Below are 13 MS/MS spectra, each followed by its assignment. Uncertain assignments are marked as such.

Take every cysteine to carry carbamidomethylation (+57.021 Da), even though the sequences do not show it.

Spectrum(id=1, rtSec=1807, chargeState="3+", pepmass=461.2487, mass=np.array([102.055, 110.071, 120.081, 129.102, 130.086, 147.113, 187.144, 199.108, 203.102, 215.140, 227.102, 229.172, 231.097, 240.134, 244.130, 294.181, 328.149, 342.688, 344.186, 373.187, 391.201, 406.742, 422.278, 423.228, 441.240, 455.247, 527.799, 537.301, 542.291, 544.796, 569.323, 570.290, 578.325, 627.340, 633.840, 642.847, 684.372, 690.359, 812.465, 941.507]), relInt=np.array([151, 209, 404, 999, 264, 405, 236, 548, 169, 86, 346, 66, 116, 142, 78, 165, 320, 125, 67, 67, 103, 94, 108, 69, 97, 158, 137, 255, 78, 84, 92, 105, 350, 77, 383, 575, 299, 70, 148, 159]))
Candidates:
#1 PETLEKFDKFK: confident, 99%
Modifications: none | Mass error: -3.4 ppm
Peak identities:
  102.055 imm E
  120.081 imm F
  129.102 y1-H2O
  130.086 y1-NH3
  147.113 y1
  187.144 TL-CO internal
  199.108 a2
  203.102 ET-CO internal
  215.140 TL internal
  227.102 b2
  231.097 ET internal
  244.130 DK internal
  294.181 y2
  328.149 b3
  342.688 y5(2+)
  406.742 y6(2+)
  422.278 y3
  423.228 b7(2+)
  441.240 b4
  455.247 p-H2O(3+)
  527.799 y8(2+)
  537.301 y4
  569.323 y9-H2O(2+)
  578.325 y9(2+)
  633.840 y10-H2O(2+)
  642.847 y10(2+)
  684.372 y5
  812.465 y6
  941.507 y7

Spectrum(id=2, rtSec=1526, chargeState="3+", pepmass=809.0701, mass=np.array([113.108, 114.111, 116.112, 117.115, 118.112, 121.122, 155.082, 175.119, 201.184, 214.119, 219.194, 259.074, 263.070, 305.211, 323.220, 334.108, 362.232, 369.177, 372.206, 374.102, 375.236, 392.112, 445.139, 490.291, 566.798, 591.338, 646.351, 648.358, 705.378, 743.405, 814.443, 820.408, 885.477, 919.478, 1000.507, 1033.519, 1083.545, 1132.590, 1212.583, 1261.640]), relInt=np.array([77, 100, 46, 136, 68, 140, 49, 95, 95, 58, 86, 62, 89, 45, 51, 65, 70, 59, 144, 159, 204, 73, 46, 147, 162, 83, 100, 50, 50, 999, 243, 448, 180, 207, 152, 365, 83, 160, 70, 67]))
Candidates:
#1 (ac)-LRGQVGGEINVEMDAAPGVDLSR: fairly confident, 90%
Modifications: acetylation on the N-terminus | Mass error: -7.5 ppm
Peak identities:
  175.119 y1
  214.119 VGG internal
  369.177 PGVD internal
  372.206 y7(2+)
  375.236 y3
  646.351 y6
  743.405 y7
  814.443 y8
  885.477 y9
  1000.507 y10

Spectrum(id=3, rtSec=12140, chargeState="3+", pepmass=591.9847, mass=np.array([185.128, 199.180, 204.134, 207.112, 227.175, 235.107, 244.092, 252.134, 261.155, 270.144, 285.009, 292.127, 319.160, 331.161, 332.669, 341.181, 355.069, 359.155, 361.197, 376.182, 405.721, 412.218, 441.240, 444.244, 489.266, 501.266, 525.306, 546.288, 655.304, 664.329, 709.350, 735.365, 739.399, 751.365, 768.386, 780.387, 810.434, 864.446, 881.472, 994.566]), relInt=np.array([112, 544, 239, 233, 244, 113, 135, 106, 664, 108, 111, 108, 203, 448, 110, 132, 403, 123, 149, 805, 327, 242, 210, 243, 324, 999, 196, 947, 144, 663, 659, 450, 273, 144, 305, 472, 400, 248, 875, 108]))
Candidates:
#1 IINEPTAAAIAYGLDKGG: confident, 99%
Modifications: none | Mass error: +0.8 ppm
Peak identities:
  185.128 AI internal
  199.180 a2
  207.112 AY-CO internal
  227.175 b2
  235.107 AY internal
  244.092 NE internal
  252.134 PTA-H2O internal
  261.155 y3
  270.144 PTA internal
  292.127 AYG internal
  341.181 PTAA internal
  359.155 y4-NH3
  376.182 y4
  412.218 PTAAA internal
  489.266 y5
  525.306 PTAAAI internal
  546.288 y6
  709.350 y7
  739.399 b7
  780.387 y8
  810.434 b8
  864.446 b9-NH3
  881.472 b9

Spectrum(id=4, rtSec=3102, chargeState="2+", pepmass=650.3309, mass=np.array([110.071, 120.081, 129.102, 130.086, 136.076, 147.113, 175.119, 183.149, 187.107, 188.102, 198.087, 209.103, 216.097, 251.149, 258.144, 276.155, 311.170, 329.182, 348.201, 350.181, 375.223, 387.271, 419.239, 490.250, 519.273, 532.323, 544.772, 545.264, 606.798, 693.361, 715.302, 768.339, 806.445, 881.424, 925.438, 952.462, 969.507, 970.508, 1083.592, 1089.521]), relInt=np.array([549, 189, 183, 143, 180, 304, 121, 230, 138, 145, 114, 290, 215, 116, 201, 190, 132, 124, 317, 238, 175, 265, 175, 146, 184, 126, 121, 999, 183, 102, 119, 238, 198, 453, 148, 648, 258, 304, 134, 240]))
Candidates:
#1 PLHALYDN(deam)VEK: confident, 99%
Modifications: deamidation on N8 | Mass error: -2.6 ppm
Peak identities:
  110.071 imm H
  129.102 y1-H2O
  130.086 y1-NH3
  136.076 imm Y
  147.113 y1
  183.149 a2
  209.103 HA internal
  251.149 LH internal
  258.144 y2-H2O
  276.155 y2
  348.201 b3
  375.223 y3
  419.239 b4
  490.250 y4
  532.323 b5
  545.264 y9(2+)
  768.339 y6
  881.424 y7
  925.438 b8
  952.462 y8
  1089.521 y9

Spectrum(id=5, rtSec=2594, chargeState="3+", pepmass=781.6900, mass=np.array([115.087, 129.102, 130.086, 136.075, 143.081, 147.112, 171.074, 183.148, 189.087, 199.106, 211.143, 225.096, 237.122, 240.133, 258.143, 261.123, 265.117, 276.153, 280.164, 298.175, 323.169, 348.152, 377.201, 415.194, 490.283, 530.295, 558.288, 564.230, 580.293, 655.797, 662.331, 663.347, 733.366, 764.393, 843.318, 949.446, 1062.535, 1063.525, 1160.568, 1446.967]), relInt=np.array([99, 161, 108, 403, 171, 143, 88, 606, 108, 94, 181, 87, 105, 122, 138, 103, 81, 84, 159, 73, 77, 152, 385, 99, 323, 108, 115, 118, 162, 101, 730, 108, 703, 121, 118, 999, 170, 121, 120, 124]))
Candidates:
#1 AAQPTSYDYDAPLSEAGDLTEK via the M+1 peak: fairly confident, 90%
Modifications: none
Peak identities:
  115.087 a2
  129.102 y1-H2O
  130.086 y1-NH3
  136.075 imm Y
  143.081 b2
  147.112 y1
  171.074 TS-H2O internal
  183.148 PL-CO internal
  189.087 TS internal
  199.106 PT internal
  211.143 PL internal
  258.143 y2-H2O
  276.153 y2
  280.164 PLS-H2O internal
  298.175 PLS internal
  377.201 y3
  490.283 y4
  564.230 PTSYD internal
  580.293 y11(2+)
  662.331 y6
  733.366 y7
  949.446 y9
  1062.535 y10

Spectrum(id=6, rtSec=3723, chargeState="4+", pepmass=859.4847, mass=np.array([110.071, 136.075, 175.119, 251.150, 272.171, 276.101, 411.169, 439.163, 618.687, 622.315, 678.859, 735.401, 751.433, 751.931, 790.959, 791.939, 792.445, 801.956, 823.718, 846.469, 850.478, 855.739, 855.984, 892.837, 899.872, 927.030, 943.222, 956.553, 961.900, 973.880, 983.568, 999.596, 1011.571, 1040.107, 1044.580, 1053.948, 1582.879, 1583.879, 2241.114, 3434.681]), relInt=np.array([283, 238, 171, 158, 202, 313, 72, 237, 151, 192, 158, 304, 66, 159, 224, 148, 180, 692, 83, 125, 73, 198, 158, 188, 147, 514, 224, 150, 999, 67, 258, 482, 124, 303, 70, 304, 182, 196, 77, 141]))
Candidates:
#1 SGMYLGEIVRHILLHLTSLGVLFRGQQIQR: fairly confident, 90%
Modifications: none | Mass error: -1.0 ppm
Peak identities:
  110.071 imm H
  136.075 imm Y
  175.119 y1
  251.150 HI internal
  276.101 b3
  411.169 a4
  439.163 b4
  622.315 b11(2+)
  678.859 b12(2+)
  735.401 b13(2+)
  751.433 y13(2+)
  791.939 b14(2+)
  792.445 b14(2+)+i
  801.956 y14(2+)
  899.872 y23(3+)
  927.030 y16(2+)
  961.900 y25(3+)
  983.568 y17(2+)
  999.596 y26(3+)
  1040.107 y18(2+)
  1053.948 y27(3+)
  1582.879 b14
  1583.879 b14+i

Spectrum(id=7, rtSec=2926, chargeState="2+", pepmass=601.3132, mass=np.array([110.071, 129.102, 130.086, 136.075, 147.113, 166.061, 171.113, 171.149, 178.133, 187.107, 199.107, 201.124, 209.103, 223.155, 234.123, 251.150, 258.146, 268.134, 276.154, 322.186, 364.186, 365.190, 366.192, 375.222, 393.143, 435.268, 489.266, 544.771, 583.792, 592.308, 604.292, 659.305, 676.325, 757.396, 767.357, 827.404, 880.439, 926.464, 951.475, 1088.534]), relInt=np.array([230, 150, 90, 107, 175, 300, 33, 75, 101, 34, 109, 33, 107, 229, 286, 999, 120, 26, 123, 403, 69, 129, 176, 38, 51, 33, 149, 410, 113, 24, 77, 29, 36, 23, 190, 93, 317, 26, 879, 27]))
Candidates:
#1 LHALYDNVEK: confident, 99%
Modifications: none | Mass error: -1.7 ppm
Peak identities:
  110.071 imm H
  129.102 y1-H2O
  130.086 y1-NH3
  136.075 imm Y
  147.113 y1
  209.103 HA internal
  223.155 a2
  251.150 b2
  258.146 y2-H2O
  276.154 y2
  322.186 b3
  375.222 y3
  393.143 YDN internal
  435.268 b4
  489.266 y4
  544.771 y9(2+)
  592.308 p-H2O(2+)
  604.292 y5
  767.357 y6
  827.404 b7
  880.439 y7
  926.464 b8
  951.475 y8
  1088.534 y9

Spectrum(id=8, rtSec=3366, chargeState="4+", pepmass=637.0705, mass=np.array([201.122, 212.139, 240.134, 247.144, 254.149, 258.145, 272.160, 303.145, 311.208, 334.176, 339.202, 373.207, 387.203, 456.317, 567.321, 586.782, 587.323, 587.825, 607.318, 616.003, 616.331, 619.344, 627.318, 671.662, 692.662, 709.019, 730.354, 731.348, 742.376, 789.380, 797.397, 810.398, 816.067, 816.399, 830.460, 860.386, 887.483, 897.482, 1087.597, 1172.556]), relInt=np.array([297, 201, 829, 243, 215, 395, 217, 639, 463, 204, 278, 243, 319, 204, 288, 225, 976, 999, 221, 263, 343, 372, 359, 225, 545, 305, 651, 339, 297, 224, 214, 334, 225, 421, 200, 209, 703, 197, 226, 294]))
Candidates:
#1 VGTVIGSNKLEQM(ox)PSKEDAIEHF: fairly confident, 90%
Modifications: oxidation on M13 | Mass error: -0.0 ppm
Peak identities:
  240.134 b3-H2O
  258.145 b3
  303.145 y2
  339.202 b4-H2O
  586.782 y10(2+)
  692.662 y18(3+)
  730.354 y19(3+)
  816.067 y22(3+)
  816.399 y22(3+)+i
  860.386 y7
  1172.556 y10
Likely co-fragmented peptide: LASLGDTASPLVK (2+), giving b3 272.160, y4 456.317, y8 830.460, y9 887.483, y11 1087.597

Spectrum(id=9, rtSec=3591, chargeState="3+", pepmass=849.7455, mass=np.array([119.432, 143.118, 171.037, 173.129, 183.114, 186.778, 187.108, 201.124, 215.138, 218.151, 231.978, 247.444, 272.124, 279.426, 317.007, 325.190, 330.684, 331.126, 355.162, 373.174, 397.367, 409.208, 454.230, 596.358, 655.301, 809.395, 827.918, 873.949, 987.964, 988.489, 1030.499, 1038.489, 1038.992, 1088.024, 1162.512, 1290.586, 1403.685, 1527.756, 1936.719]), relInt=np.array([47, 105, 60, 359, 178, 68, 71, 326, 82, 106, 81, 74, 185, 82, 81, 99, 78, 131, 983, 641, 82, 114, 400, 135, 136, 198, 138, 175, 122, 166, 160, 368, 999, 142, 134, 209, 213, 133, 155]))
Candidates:
#1 GDVTVTNDGATILSMM(ox)DVDHQIAK: tentative, 50%
#2 GDVTVTNDGATILSM(ox)MDVDHQIAK: tentative, 40%
Peak identities under the best match:
  201.124 y2-NH3
  215.138 TI internal
  218.151 y2
  272.124 b3
  331.126 TND internal
  355.162 b4-H2O
  373.174 b4
  454.230 b5-H2O
  596.358 y5
  809.395 y14(2+)
  987.964 y18(2+)
  1038.489 y19(2+)
  1088.024 y20(2+)
  1290.586 y11
  1403.685 y12

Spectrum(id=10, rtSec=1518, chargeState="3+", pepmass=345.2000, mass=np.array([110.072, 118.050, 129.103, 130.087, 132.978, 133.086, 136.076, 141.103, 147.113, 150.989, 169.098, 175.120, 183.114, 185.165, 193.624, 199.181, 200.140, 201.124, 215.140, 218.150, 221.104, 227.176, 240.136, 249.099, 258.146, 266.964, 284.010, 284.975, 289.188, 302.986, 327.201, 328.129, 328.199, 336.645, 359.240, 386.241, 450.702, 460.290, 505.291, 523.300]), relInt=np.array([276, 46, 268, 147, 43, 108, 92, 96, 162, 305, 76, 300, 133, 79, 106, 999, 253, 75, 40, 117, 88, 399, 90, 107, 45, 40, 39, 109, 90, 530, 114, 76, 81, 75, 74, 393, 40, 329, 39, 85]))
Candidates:
#1 (ac)-IQVQHPAAK: confident, 99%
Modifications: acetylation on the N-terminus | Mass error: +6.3 ppm
Peak identities:
  110.072 imm H
  129.103 y1-H2O
  130.087 y1-NH3
  147.113 y1
  193.624 y4(2+)
  200.140 y2-H2O
  201.124 y2-NH3
  218.150 y2
  240.136 PAA internal
  289.188 y3
  386.241 y4
  523.300 y5

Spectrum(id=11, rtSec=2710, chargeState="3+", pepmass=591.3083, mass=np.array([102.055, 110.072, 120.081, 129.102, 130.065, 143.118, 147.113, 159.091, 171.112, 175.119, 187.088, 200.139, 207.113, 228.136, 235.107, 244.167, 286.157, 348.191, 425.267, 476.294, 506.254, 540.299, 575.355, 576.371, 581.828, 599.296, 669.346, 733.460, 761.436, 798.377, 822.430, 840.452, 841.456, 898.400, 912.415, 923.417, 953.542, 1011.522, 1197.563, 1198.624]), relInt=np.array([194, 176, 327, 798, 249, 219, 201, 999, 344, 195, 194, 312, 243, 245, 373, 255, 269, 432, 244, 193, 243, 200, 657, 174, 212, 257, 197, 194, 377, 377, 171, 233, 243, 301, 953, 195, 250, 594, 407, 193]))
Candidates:
#1 KSFLVWVNEEDHLR: confident, 99%
Modifications: none | Mass error: -1.3 ppm
Peak identities:
  102.055 imm E
  110.072 imm H
  120.081 imm F
  159.091 imm W
  175.119 y1
  207.113 SF-CO internal
  235.107 SF internal
  286.157 VW internal
  348.191 SFL internal
  425.267 y3
  476.294 b4
  506.254 y8(2+)
  540.299 y4
  575.355 b5
  599.296 y9(2+)
  761.436 b6
  798.377 y6
  912.415 y7
  1197.563 y9

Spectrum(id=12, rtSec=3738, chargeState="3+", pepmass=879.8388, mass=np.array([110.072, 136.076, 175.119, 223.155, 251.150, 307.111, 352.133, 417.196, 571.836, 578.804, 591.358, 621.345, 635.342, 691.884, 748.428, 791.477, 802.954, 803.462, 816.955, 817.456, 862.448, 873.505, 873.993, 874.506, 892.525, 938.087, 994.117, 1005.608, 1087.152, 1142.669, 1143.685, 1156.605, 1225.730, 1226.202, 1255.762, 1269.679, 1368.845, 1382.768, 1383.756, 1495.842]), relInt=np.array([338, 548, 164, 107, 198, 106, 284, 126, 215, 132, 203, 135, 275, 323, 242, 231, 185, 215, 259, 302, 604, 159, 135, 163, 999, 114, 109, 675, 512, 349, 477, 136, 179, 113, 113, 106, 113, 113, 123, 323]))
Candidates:
#1 GMYLGEIVRHILLHLTSLGVLFR: confident, 99%
Modifications: none | Mass error: -1.6 ppm
Peak identities:
  110.072 imm H
  136.076 imm Y
  175.119 y1
  223.155 HI-CO internal
  251.150 HI internal
  352.133 b3
  571.836 y10(2+)
  578.804 b10(2+)
  591.358 y5
  635.342 b11(2+)
  691.884 b12(2+)
  748.428 b13(2+)
  791.477 y7
  816.955 b14(2+)
  817.456 b14(2+)+i
  873.505 b15(2+)
  874.506 y8-H2O
  892.525 y8
  994.117 y17(2+)
  1005.608 y9
  1087.152 y19(2+)
  1142.669 y10
  1143.685 y20(2+)
  1156.605 b10
  1255.762 y11
  1269.679 b11
  1368.845 y12
  1382.768 b12
  1495.842 b13

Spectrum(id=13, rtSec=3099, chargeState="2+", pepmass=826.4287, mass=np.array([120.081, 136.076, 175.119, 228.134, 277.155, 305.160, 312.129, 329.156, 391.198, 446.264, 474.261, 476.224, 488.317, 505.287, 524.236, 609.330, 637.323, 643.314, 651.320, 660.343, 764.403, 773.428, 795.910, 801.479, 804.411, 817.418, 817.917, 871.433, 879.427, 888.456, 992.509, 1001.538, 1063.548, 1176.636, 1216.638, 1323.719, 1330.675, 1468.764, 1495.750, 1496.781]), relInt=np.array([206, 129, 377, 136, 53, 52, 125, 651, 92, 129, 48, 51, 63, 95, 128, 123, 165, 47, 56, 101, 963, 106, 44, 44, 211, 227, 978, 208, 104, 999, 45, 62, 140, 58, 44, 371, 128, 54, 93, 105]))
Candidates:
#1 RGDFLALDLGGTNFR: confident, 99%
Modifications: none | Mass error: -3.0 ppm
Peak identities:
  120.081 imm F
  175.119 y1
  228.134 LGG internal
  305.160 y2-NH3
  312.129 b3-NH3
  329.156 b3
  476.224 b4
  643.314 b6-NH3
  651.320 y6
  660.343 b6
  764.403 y7
  773.428 b7
  817.418 p-H2O(2+)
  817.917 p-NH3(2+)
  871.433 b8-NH3
  879.427 y8
  888.456 b8
  992.509 y9
  1001.538 b9
  1063.548 y10
  1176.636 y11
  1216.638 b12
  1330.675 b13
  1495.750 y14

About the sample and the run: Organism of origin: Homo sapiens. Note that fragmentation was by HCD.